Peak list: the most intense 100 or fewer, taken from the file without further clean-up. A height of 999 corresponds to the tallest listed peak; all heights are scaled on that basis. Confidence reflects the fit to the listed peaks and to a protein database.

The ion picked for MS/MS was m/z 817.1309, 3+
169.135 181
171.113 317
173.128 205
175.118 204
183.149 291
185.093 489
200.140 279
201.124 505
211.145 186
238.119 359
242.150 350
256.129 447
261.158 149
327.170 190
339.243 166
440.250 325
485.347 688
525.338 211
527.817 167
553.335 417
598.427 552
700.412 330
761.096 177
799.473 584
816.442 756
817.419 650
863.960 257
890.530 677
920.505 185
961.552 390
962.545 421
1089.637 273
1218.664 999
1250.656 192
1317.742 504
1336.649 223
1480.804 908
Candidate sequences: {"AVPSAALLFVYVEQAYELPLKK": 0.90}
Modifications: none
Chemical formula: C118H185N25O31
Calculated mass: 2448.3668 Da
Backbone bonds with an ion: 11 of 21
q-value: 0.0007
Taxon: Danio rerio
Matched peaks:
| m/z | ion |
|---|---|
| 171.113 | b2 |
| 183.149 | internal LP-CO |
| 185.093 | internal PS |
| 211.145 | internal LP |
| 238.119 | internal PSA-H2O |
| 256.129 | internal PSA |
| 261.158 | internal LF |
| 440.250 | internal PSAAL |
| 485.347 | y4 |
| 553.335 | internal PSAALL |
| 598.427 | y5 |
| 863.960 | y14++ |
| 890.530 | y7 |
| 920.505 | y15++ |
| 961.552 | y8 |
| 1089.637 | y9 |
| 1218.664 | y10 |
| 1317.742 | y11 |
| 1480.804 | y12 |

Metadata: Sampled organism(s): Danio rerio. Conditions of this sample: material: regenerating mandible tissue. Proteolytic enzyme: trypsin. The instrument used was Q Exactive HF. Fragments with a clear isotope pattern were recalculated as singly charged ions.